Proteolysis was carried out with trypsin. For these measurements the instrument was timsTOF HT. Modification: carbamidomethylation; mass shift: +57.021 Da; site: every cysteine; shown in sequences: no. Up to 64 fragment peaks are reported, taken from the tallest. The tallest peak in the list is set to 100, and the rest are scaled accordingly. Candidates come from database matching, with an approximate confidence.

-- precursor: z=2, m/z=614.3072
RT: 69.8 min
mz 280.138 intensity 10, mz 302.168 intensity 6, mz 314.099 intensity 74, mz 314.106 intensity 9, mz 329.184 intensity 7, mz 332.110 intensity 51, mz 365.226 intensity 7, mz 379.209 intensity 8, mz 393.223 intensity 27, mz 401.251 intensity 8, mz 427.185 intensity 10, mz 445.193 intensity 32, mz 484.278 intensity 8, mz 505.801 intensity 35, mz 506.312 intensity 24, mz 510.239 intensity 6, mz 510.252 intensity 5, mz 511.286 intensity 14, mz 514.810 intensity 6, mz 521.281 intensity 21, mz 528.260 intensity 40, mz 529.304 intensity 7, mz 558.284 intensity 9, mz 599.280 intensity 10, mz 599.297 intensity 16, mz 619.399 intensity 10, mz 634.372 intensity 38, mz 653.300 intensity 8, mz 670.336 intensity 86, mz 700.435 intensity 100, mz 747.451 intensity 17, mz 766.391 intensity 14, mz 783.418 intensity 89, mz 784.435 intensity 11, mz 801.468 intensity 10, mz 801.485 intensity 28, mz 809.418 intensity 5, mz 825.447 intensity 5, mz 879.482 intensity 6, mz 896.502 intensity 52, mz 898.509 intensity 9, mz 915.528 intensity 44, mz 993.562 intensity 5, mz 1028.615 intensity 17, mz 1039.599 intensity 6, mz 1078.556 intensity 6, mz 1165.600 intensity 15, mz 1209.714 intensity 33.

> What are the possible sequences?
DSELIAAHLQM
Probability correct: 99%

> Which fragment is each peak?
314.099  b3-H2O
332.110  b3
379.209  internal-HLQ
393.223  internal-IAAH
427.185  b4-H2O
445.193  b4
510.252  y4-H2O
528.260  y4
599.297  y5
670.336  y6
766.391  y7-NH3
783.418  y7
879.482  y8-NH3
896.502  y8
1078.556  b10

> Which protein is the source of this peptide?
Phage protein (A0A6M4B773, Pseudomonas phage), residues 6 to 16.

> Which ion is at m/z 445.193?
At m/z 445.193 the ion is b4, which denotes the first 4 residues (DSEL), charge 1+.